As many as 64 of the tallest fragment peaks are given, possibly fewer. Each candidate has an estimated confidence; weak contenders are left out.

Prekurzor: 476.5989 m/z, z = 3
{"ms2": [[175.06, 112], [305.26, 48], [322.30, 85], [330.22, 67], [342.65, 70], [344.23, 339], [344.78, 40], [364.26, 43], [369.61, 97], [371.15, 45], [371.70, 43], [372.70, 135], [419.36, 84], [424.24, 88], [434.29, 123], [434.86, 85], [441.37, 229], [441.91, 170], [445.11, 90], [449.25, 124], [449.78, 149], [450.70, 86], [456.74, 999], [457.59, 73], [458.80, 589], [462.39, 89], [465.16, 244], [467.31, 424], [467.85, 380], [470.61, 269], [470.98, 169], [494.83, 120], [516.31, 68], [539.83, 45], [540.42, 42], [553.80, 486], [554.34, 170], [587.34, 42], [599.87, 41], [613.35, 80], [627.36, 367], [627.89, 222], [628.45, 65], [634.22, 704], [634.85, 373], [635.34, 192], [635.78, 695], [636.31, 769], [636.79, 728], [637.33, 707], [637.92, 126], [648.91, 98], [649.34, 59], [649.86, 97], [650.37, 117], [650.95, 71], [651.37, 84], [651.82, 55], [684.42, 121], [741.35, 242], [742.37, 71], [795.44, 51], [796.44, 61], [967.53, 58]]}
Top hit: [+304.2071]-RPEGPAGHFR
Match probability: 99%
Modified residues: a TMTpro tag on the N-terminus
Formula: C57[13C]7H99N19[15N]2O16
Calculated monoisotopic mass: 1426.7754 Da
Mass error: -0.4 ppm
Intensity explained: 28%
Backbone bonds with an ion: 7 of 9
Measured neutral mass: 1426.775 Da
Order not fixed by the main ion series: P2-E3, G7-H8
Fragment ions: 175.06 y1; 305.26 y2-NH3; 322.30 y2; 342.65 y6(2+); 344.23 b3(2+); 371.15 y7(2+); 372.70 b4(2+); 456.74 b6(2+); 470.61 precursor-H2O(3+); 516.31 y4; 540.42 b2-H2O; 553.80 b8(2+); 587.34 y5; 627.36 b9(2+); 684.42 y6; 741.35 y7; 742.37 y7 isotope; 967.53 y9

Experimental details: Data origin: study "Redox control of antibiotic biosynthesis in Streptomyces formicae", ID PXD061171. Organism of origin: Streptomyces formicae. Conditions of this sample: material: whole-cell biomass; medium: SFM agar; time: 5 days growth. Protein cleavage by trypsin. Spectra from Orbitrap Eclipse, fragmentation method CID. Fragment m/z values are accurate only to about 0.5.